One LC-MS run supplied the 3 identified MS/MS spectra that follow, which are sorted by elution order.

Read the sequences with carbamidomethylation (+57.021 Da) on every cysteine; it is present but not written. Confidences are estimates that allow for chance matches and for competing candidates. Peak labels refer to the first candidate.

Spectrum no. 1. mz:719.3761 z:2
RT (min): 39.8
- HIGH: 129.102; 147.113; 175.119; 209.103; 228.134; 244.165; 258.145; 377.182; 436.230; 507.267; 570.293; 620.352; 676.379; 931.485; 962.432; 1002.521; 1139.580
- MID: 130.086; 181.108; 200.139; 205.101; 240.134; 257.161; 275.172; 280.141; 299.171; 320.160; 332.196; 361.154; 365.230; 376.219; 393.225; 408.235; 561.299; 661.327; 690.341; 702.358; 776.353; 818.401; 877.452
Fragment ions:
- 147.113: y1
- 275.172: y2
- 376.219: y3
- 561.299: y5
- 690.341: y6
- 818.401: y7
- 931.485: y8
- 1002.521: y9
- 1139.580: y10
- 570.293: y10++
- 228.134: b2
- 299.171: b3
- 436.230: b4
- 507.267: b5
- 620.352: b6
- 877.452: b8
- 129.102: y1-H2O
- 130.086: y1-NH3
- 257.161: y2-H2O
- 258.145: y2-NH3
- 200.139: a2
- 408.235: a4
- 181.108: internal AH-CO
- 209.103: internal AH
- 280.141: internal AHA
- 393.225: internal LAHA
Best hit: (carb)-ALAHALQENATQK
Certainty: 99%
Not ruled out: nothing close
PTMs: carbamylation on the N-terminus | Chemical formula: C60H100N20O21 | Calculated mass: 1436.7372 Da | From protein: General vesicular transport factor p115 (USO1, O60763) | Observed mass: 1436.738 Da

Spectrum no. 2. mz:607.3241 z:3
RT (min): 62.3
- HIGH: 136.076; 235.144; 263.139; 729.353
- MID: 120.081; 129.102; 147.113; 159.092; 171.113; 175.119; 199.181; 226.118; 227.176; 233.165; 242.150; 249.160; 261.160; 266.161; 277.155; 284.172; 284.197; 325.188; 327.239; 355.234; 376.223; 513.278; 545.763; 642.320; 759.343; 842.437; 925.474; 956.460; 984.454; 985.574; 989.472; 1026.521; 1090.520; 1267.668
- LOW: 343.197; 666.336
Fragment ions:
- 147.113: y1
- 284.172: y2
- 513.278: y4
- 642.320: y5
- 729.353: y6
- 842.437: y7
- 989.472: y8
- 1090.520: y9
- 545.763: y9++
- 666.336: y12++
- 263.139: b2
- 376.223: b3
- 129.102: y1-H2O
- 266.161: y2-H2O
- 925.474: y8-CH4SO
- 1026.521: y9-CH4SO
- 1267.668: y12-CH4SO
- 235.144: a2
- 171.113: internal LG
- 199.181: internal LL-CO
- 227.176: internal LL
- 242.150: internal LGA
- 249.160: internal YL-CO
- 277.155: internal YL
- 284.197: internal LLG
- 343.197: internal GALT
- 355.234: internal LLGA
- 136.076: Y immonium
Best hit: VYLLGALTM(ox)LSETQHK
Certainty: 99%
Not ruled out: nothing close
PTMs: oxidation on M9 | Chemical formula: C81H134N20O25S | Calculated mass: 1818.9550 Da | From protein: Gasdermin-D (GSDMD, P57764) | Observed mass: 1818.950 Da

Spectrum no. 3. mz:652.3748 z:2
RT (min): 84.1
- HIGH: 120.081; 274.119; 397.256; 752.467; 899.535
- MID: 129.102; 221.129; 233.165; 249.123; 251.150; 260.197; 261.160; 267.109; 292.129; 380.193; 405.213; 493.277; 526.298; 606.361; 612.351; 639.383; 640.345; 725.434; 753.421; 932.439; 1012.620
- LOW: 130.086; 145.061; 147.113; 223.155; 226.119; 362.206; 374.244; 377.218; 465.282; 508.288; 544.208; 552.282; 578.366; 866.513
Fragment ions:
- 147.113: y1
- 260.197: y2
- 397.256: y3
- 526.298: y4
- 639.383: y5
- 752.467: y6
- 899.535: y7
- 1012.620: y8
- 145.061: b1
- 292.129: b2
- 405.213: b3
- 552.282: b4
- 129.102: y1-H2O
- 130.086: y1-NH3
- 508.288: y4-H2O
- 274.119: b2-H2O
- 377.218: a3
- 223.155: internal HL-CO
- 233.165: internal FL-CO
- 251.150: internal HL
- 261.160: internal FL
- 267.109: internal EH
- 374.244: internal LFL
- 380.193: internal LEH
- 493.277: internal LLEH
- 120.081: F immonium
Best hit: (carb)-TFLFLLEHLK
Certainty: 99%
Not ruled out: nothing close
PTMs: carbamylation on the N-terminus | Chemical formula: C64H98N14O15 | Calculated mass: 1302.7336 Da | From protein: Active breakpoint cluster region-related protein (ABR, Q12979) | Observed mass: 1302.735 Da

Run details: Sample origin: Homo sapiens. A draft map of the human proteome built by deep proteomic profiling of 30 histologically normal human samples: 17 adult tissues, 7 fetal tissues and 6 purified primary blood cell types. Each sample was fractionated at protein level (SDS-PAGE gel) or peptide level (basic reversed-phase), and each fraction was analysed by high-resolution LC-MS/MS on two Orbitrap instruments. Recorded for this sample: clinical group: histologically normal; time: adult; material: monocytes; extract: basic reversed-phase peptide fractionation; method: basic reversed-phase fractionation, LTQ Orbitrap Elite; fraction: 07. The experiment used HCD for fragmentation.